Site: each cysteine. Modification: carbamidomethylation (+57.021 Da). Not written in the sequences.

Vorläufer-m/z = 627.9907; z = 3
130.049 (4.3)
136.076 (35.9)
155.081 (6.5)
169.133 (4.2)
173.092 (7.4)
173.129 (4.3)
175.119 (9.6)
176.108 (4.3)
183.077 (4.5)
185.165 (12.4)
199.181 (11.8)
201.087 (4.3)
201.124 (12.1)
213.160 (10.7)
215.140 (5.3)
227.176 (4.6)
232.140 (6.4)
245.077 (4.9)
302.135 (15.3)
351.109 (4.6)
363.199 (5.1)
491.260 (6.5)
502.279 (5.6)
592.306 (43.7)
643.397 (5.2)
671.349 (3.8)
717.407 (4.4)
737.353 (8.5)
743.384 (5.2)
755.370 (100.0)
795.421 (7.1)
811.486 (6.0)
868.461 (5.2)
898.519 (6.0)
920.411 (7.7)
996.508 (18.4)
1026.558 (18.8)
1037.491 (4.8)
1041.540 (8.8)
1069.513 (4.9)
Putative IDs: {"EAELKELNSIYTQTSR": "almost certain"}
Chemical formula: C80H132N22O30 | Cleavages seen: 7 of 15 | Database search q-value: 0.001 | Observed mass: 1880.950 Da
Marked peaks: y6+ (755.37), y5+ (592.31), immonium Y (136.08), b9-H2O+ (996.51), a3+ (302.14), SI internal (201.12), y1+ (175.12), y6-H2O+ (737.35), a2+ (173.09), b7-H2O+ (795.42), y4+ (491.26), y7+ (868.46), y3+ (363.20), b2-H2O+ (183.08), b2+ (201.09), SI-CO internal (173.13)

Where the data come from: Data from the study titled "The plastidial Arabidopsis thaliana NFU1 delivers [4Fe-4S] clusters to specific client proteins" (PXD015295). The sample was obtained from Arabidopsis thaliana. Sample details: material: seedlings; time: 14 days; extract: anti-GFP co-immunoprecipitate. The protease used was trypsin. Which instrument? Q Exactive. These are deconvoluted peaks, so an ion of higher charge, the precursor included, can appear at its 1+ m/z.